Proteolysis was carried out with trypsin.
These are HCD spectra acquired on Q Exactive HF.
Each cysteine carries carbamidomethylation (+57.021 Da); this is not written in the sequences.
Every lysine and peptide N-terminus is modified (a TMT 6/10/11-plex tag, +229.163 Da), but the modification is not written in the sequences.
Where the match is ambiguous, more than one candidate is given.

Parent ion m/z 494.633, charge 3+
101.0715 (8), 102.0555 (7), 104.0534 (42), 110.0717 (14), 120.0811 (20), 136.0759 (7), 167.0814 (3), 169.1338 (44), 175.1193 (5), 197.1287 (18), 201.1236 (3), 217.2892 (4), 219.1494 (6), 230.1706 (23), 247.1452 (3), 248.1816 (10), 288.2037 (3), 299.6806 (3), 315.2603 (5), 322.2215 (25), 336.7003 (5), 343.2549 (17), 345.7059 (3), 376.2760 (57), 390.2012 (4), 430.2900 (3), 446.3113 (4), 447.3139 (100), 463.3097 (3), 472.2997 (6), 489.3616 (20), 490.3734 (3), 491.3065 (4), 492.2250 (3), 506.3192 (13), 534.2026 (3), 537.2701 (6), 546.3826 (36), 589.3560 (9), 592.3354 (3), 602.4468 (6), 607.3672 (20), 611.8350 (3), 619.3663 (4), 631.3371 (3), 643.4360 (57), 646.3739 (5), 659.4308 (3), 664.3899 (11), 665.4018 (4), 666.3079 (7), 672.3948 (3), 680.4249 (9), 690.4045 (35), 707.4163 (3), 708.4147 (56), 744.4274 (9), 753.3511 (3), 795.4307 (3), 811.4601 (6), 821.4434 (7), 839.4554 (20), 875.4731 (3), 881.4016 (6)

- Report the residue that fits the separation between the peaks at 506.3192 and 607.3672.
  The separation is 101.0480, consistent with threonine (T) at residue mass 101.0477.

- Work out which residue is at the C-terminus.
  Residue: lysine (K).

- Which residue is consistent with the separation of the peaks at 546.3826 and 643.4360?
  They sit 97.0534 apart, and that matches proline (P) (residue mass 97.0528).

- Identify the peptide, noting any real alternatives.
  LYTTMPVAK, probability 0.99

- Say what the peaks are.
  104.0534: imm(M); 136.0759: imm(Y); 169.1338: int(PV-CO); 197.1287: int(PV); 230.1706: intact tag; 315.2603: a1; 322.2215: y4^2; 343.2549: b1; 376.2760: y1; 430.2900: y2-NH3; 447.3139: y2; 506.3192: b2; 546.3826: y3; 589.3560: b3-H2O; 607.3672: b3; 643.4360: y4; 690.4045: b4-H2O; 708.4147: b4; 811.4601: a5; 821.4434: b5-H2O; 839.4554: b5

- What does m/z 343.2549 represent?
  m/z 343.2549 represents b1, namely the first residue (L), charge 1+.

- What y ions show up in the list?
  y1, y2, y3 and y4.

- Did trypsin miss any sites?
  Missed cleavages: none.